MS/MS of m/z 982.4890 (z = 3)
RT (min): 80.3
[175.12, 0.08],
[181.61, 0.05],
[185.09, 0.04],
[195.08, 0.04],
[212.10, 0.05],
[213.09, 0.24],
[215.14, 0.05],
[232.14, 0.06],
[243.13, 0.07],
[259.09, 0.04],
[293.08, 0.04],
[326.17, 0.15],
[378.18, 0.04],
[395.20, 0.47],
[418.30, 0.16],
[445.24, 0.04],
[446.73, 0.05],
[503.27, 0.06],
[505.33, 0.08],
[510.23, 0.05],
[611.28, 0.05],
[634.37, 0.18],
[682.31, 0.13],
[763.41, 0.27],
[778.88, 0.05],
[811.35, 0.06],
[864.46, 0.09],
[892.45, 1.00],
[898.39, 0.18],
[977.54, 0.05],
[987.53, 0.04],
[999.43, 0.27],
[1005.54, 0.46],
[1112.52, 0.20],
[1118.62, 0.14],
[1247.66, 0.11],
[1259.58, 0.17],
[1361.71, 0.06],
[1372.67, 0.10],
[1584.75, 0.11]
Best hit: (+304.21)-LSEEEILENPDLFLTSEATDYGR (prob. 0.99)
PTMs: a TMTpro tag on the N-terminus
Molecular formula: C123[13C]7H202N28[15N]2O47
Calculated mass: 2944.4514 Da
Precursor error: -2.1 ppm
Bonds covered: 21 of 22
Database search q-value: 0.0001
Species: Homo sapiens
Observed mass: 2944.445 Da
Order taken from the database: P10-D11
Assignments:
mz,ion
892.45,b5
395.20,y3
1005.54,b6
763.41,b4
999.43,y9
213.09,int PD
1112.52,y10
898.39,y8
634.37,b3
1259.58,y11
418.30,b1
326.17,int PDL
1118.62,b7
682.31,y6
1247.66,b8
1584.75,y14
1372.67,y12
864.46,a5
505.33,b2
175.12,y1
243.13,int EI
1361.71,b9
811.35,y7
232.14,y2
977.54,a6
611.28,y5
510.23,y4
215.14,int LT
212.10,int NP
378.18,y3-17
185.09,int PD-28
259.09,int EE
987.53,b6-18

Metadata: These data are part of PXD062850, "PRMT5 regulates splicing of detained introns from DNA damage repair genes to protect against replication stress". Sample organism: Homo sapiens. The sample: material: Merkel cell carcinoma cells. The peptides come from proteins digested with trypsin. For these measurements the instrument was Orbitrap Eclipse and fragmentation was done by HCD.